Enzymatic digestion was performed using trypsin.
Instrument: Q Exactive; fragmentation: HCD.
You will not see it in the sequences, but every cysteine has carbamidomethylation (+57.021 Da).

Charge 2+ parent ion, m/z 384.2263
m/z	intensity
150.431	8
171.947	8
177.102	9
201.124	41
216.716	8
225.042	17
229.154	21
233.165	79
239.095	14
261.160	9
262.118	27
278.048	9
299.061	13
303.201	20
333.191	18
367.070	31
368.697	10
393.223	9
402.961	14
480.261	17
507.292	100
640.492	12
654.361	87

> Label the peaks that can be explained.
303.201 y3, 507.292 y5, 654.361 y6, 261.160 b2, 229.154 y2-17, 233.165 a2, 262.118 internal GFG

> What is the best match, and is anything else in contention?
1. LFGFGVK [95%]